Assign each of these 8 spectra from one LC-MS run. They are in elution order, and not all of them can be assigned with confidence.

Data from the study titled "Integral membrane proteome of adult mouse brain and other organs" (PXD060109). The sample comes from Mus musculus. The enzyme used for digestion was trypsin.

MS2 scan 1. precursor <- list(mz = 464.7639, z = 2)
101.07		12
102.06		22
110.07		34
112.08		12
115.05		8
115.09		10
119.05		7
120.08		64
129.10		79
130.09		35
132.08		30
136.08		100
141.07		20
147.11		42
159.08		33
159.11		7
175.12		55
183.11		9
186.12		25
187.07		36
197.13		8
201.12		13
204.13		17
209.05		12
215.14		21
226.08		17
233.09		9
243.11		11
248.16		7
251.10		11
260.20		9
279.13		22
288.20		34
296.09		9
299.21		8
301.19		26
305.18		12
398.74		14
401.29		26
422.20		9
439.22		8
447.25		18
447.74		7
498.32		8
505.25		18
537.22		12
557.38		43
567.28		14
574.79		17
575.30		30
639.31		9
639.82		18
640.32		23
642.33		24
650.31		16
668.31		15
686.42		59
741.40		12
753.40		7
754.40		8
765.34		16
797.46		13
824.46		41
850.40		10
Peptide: NQEK(fo)ILR
Confidence: highly likely, 90%
Molecular formula: C39H69N13O13
Precursor mass error: -0.6 ppm
Annotation:
| m/z | ion |
|---|---|
| 686.42 | y(5) |
| 175.12 | y(1) |
| 557.38 | y(4) |
| 288.20 | y(2) |
| 401.29 | y(3) |
| 102.06 | imm. E |
| 226.08 | b(2)-NH3 |
| 398.74 | y(6)-H2O++ |
| 101.07 | imm. Q |
| 243.11 | b(2) |

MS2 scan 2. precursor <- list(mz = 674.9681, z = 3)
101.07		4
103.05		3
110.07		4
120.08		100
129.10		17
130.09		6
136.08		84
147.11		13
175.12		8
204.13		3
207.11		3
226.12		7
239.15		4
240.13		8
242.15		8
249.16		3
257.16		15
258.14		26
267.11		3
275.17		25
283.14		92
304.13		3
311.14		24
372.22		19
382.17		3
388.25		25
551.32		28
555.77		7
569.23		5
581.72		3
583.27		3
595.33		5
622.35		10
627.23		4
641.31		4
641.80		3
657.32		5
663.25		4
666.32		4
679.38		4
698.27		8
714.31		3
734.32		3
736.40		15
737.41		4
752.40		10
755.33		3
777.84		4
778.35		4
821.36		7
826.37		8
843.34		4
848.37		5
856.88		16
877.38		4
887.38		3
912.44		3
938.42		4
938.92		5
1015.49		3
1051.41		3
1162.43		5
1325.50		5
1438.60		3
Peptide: FYASSGEHEKC(triox)GQYIQK
Confidence: highly likely, 85%
Molecular formula: C87H127N23O31S
Precursor mass error: +1.8 ppm
Annotation:
| m/z | ion |
|---|---|
| 120.08 | imm. F |
| 283.14 | a(2) |
| 136.08 | imm. Y |
| 551.32 | y(4) |
| 258.14 | y(2)-NH3 |
| 275.17 | y(2) |
| 388.25 | y(3) |
| 311.14 | b(2) |
| 129.10 | y(1)-H2O |
| 856.88 | y(15)++ |
| 257.16 | y(2)-H2O |
| 736.40 | y(6) |
| 147.11 | y(1) |
| 242.15 | internal-IQ |
| 821.36 | y(14)++ |
| 130.09 | y(1)-NH3 |
| 938.92 | y(16)++ isotope |
| 848.37 | y(15)-NH3++ |
| 110.07 | imm. H |
| 101.07 | imm. Q |
| 778.35 | y(13)++ isotope |
| 679.38 | y(5) |
| 777.84 | y(13)++ |
| 938.42 | y(16)++ |
| 382.17 | b(3) |
| 1015.49 | y(8) |
| 734.32 | y(12)++ |
| 267.11 | internal-EH |

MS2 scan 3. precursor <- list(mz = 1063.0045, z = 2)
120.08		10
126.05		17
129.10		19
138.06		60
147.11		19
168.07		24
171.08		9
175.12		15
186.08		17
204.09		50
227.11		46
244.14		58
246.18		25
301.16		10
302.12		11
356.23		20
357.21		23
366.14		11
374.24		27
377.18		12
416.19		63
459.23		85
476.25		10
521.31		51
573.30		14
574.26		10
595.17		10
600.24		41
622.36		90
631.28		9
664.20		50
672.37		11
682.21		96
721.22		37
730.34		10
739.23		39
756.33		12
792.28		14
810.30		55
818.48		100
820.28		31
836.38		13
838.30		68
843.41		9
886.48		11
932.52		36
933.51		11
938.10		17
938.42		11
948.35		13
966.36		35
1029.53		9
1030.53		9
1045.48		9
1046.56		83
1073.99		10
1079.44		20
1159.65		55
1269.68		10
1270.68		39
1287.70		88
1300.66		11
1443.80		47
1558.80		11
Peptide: SRGDC(triox)DGVQINNPVTFQVK
Confidence: highly likely, 90%
Molecular formula: C87H141N27O33S
Precursor mass error: +1.8 ppm
Annotation:
| m/z | ion |
|---|---|
| 818.48 | y(7) |
| 682.21 | b(6) |
| 622.36 | y(5) |
| 1287.70 | y(11) |
| 1046.56 | y(9) |
| 838.30 | b(8) |
| 416.19 | b(4) |
| 244.14 | b(2) |
| 1159.65 | y(10) |
| 810.30 | a(8) |
| 521.31 | y(4) |
| 664.20 | b(6)-H2O |
| 1443.80 | y(13) |
| 227.11 | b(2)-NH3 |
| 1270.68 | y(11)-NH3 |
| 739.23 | b(7) |
| 721.22 | b(7)-H2O |
| 932.52 | y(8) |
| 966.36 | b(9) |
| 820.28 | b(8)-H2O |
| 374.24 | y(3) |
| 246.18 | y(2) |
| 357.21 | y(3)-NH3 |
| 1079.44 | b(10) |
| 356.23 | y(3)-H2O |
| 129.10 | y(1)-H2O |
| 147.11 | y(1) |
| 573.30 | internal-PVTFQ |
| 948.35 | b(9)-H2O |
| 377.18 | internal-TFQ |
| 672.37 | internal-PVTFQV |
| 120.08 | imm. F |
| 301.16 | b(3) |
| 476.25 | internal-VTFQ |
| 1030.53 | y(9)-NH3 isotope |
| 1029.53 | y(9)-NH3 |

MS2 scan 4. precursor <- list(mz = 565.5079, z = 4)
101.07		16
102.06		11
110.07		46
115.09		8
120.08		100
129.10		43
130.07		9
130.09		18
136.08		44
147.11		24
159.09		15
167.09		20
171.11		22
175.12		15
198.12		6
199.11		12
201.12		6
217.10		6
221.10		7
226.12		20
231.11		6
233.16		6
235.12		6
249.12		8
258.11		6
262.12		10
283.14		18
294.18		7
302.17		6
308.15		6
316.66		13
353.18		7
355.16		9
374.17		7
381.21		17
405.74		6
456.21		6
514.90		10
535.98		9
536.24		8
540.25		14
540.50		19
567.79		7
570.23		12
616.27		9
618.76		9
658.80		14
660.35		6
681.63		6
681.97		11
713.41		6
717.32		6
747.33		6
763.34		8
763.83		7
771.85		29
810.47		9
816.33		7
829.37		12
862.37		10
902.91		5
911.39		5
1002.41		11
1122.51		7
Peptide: TPQEFNPEH(cam)FLDDNHSFK
Confidence: highly likely, 85%
Molecular formula: C101H139N27O33
Precursor mass error: -0.2 ppm
Annotation:
| m/z | ion |
|---|---|
| 120.08 | imm. F |
| 110.07 | imm. H |
| 129.10 | y(1)-H2O |
| 771.85 | y(12)++ |
| 147.11 | y(1) |
| 171.11 | a(2) |
| 226.12 | internal-PQ |
| 540.50 | y(17)++++ isotope |
| 130.09 | y(1)-NH3 |
| 381.21 | y(3) |
| 101.07 | imm. Q |
| 540.25 | y(17)++++ |
| 658.80 | y(10)++ |
| 316.66 | y(5)++ |
| 199.11 | b(2) |
| 102.06 | imm. E |
| 514.90 | y(12)+++ |
| 262.12 | internal-FN |
| 862.37 | y(7) |
| 616.27 | internal-PQEFN |
| 355.16 | internal-PQE |
| 763.34 | y(12)-NH3++ |
| 1122.51 | y(9) |
| 294.18 | y(2) |
| 374.17 | y(6)++ |
| 258.11 | internal-QE |
| 717.32 | b(6) |
| 198.12 | internal-PQ-CO |
| 456.21 | b(4) |
| 747.33 | y(6) |
| 308.15 | y(5)-NH3++ |

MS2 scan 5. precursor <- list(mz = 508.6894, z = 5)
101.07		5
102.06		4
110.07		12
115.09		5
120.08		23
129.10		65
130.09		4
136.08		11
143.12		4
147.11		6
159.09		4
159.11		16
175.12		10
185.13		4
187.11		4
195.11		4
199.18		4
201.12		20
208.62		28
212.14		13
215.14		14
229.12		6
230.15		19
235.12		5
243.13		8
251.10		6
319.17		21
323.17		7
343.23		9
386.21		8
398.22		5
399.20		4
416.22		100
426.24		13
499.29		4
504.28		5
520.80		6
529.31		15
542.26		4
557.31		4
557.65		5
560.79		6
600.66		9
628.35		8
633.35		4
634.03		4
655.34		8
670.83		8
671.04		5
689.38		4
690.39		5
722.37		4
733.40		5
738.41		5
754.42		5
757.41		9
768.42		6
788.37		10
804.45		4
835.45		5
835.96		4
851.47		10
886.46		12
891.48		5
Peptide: TKIEGLDIHFIH(cam)VKPPQLPSGR
Confidence: about even, 40%
Competing matches: TKIEGLDIHFIHVK(cam)PPQLPSGR (less likely, 25%); TKIEGLDIH(cam)FIHVKPPQLPSGR (less likely, 10%)
Annotation (first sequence):
| m/z | ion |
|---|---|
| 416.22 | y(4) |
| 208.62 | y(4)++ |
| 120.08 | imm. F |
| 319.17 | y(3) |
| 201.12 | internal-LD-CO |
| 230.15 | b(2) |
| 529.31 | b(5) |
| 215.14 | internal-IE-CO |
| 212.14 | b(2)-H2O |
| 426.24 | y(8)++ |
| 110.07 | imm. H |
| 851.47 | y(8) |
| 175.12 | y(1) |
| 343.23 | b(3) |
| 757.41 | b(7) |
| 243.13 | internal-IE |
| 628.35 | b(16)+++ |
| 323.17 | internal-PPQ |
| 229.12 | internal-LD |
| 398.22 | y(4)-H2O |
| 504.28 | b(9)++ |
| 671.04 | b(17)+++ |
| 754.42 | y(7) |
| 101.07 | imm. Q |
| 195.11 | internal-PP |
| 102.06 | imm. E |
| 399.20 | y(4)-NH3 |
| 557.31 | y(14)+++ |
| 835.96 | b(14)-H2O++ |
| 633.35 | y(16)+++ |

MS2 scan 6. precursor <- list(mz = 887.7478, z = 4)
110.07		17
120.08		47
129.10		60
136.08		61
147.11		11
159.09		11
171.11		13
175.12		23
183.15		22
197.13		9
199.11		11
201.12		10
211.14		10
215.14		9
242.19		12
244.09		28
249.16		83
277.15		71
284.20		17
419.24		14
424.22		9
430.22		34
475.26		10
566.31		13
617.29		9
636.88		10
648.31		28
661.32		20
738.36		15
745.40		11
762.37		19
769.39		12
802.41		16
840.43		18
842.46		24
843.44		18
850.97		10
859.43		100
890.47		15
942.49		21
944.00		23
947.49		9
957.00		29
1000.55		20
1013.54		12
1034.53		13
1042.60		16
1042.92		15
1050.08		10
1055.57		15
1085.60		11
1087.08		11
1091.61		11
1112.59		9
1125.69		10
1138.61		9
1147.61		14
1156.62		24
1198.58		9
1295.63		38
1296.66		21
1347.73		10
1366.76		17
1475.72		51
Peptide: YIFPAHLPKPTLAVIGLIKPLGSM(diox)VPTGETQAR
Confidence: less likely, 35%
Annotation:
| m/z | ion |
|---|---|
| 859.43 | y(8) |
| 249.16 | a(2) |
| 277.15 | b(2) |
| 136.08 | imm. Y |
| 1475.72 | y(14) |
| 120.08 | imm. F |
| 430.22 | y(8)++ |
| 842.46 | b(7) |
| 944.00 | y(18)++ |
| 175.12 | y(1) |
| 183.15 | internal-LP-CO |
| 1000.55 | y(19)++ |
| 661.32 | y(6) |
| 762.37 | y(7) |
| 284.20 | internal-LAV |
| 110.07 | imm. H |
| 802.41 | y(15)++ |
| 738.36 | y(14)++ |
| 419.24 | internal-PAHL |
| 171.11 | internal-AV |
| 242.19 | internal-IK |
| 1085.60 | y(21)++ |
| 199.11 | internal-PT |
| 1050.08 | y(20)++ |
| 475.26 | y(4) |
| 211.14 | internal-LP |
| 424.22 | b(3) |
| 617.29 | internal-PLGSM(diox)V |
| 197.13 | internal-VP |
| 215.14 | internal-TL |

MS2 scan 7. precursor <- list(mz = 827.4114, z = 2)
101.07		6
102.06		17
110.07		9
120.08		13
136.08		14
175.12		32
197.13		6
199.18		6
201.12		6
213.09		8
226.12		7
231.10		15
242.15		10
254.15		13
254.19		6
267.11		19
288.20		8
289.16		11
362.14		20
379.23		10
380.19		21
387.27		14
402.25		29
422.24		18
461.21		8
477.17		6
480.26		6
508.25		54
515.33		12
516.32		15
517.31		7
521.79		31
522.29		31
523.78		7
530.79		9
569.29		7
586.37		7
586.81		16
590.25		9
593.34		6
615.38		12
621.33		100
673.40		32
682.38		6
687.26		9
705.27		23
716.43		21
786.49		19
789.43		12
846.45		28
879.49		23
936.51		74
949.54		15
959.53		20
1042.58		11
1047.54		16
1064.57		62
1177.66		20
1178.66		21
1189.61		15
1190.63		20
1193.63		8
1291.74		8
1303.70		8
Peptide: LPC(triox)VEDYLSAILNR
Confidence: highly likely, 85%
Molecular formula: C71H116N18O25S
Precursor mass error: +0.2 ppm
Annotation:
| m/z | ion |
|---|---|
| 1064.57 | y(9) |
| 175.12 | y(1) |
| 673.40 | y(6) |
| 402.25 | y(3) |
| 705.27 | b(6) |
| 362.14 | b(3) |
| 786.49 | y(7) |
| 102.06 | imm. E |
| 1047.54 | y(9)-NH3 |
| 949.54 | y(8) |
| 136.08 | imm. Y |
| 515.33 | y(4) |
| 289.16 | y(2) |
| 687.26 | b(6)-H2O |
| 590.25 | b(5) |
| 461.21 | b(4) |
| 1193.63 | y(10) |
| 523.78 | y(9)-H2O++ |
| 586.37 | y(5) |
| 477.17 | internal-PC(triox)VE |

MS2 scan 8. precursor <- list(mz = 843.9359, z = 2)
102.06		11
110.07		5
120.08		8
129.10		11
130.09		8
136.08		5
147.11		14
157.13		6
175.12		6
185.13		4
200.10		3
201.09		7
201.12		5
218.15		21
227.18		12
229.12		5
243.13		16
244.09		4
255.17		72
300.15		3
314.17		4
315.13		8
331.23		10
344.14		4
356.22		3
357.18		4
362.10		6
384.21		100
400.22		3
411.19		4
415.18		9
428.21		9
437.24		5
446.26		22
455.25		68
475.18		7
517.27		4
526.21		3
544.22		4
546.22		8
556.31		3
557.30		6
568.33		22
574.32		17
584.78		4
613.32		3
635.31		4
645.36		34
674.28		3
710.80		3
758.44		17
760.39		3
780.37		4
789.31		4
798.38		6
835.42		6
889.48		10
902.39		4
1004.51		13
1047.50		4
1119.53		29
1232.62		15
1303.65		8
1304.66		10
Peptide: (fo)-LLEALDDMLAQDIAK
Confidence: highly likely, 90%
Molecular formula: C73H123N17O26S
Precursor mass error: +1.6 ppm
Annotation:
| m/z | ion |
|---|---|
| 384.21 | b(3) |
| 255.17 | b(2) |
| 455.25 | b(4) |
| 645.36 | y(6) |
| 1119.53 | y(10) |
| 568.33 | b(5) |
| 446.26 | y(4) |
| 218.15 | y(2) |
| 758.44 | y(7) |
| 574.32 | y(5) |
| 243.13 | internal-LE |
| 1232.62 | y(11) |
| 147.11 | y(1) |
| 1004.51 | y(9) |
| 227.18 | a(2) |
| 129.10 | y(1)-H2O |
| 102.06 | imm. E |
| 1304.66 | y(12) isotope |
| 331.23 | y(3) |
| 889.48 | y(8) |
| 428.21 | internal-LAQD |
| 415.18 | internal-ALDD |
| 315.13 | internal-AQD |
| 1303.65 | y(12) |
| 130.09 | y(1)-NH3 |
| 475.18 | internal-LDDM |
| 201.09 | internal-EA |
| 798.38 | b(7) |
| 157.13 | internal-AL-CO |
| 362.10 | internal-DDM |
| 557.30 | y(5)-NH3 |
| 835.42 | p-NH3++ |
| 201.12 | y(2)-NH3 |
| 229.12 | internal-LD |
| 437.24 | b(4)-H2O |
| 344.14 | internal-LDD |
| 185.13 | internal-AL |
| 244.09 | internal-QD |
| 314.17 | internal-LEA |
| 357.18 | internal-QDI |
| 556.31 | y(5)-H2O |
| 200.10 | internal-AQ |
| 300.15 | internal-ALD |
| 356.22 | a(3) |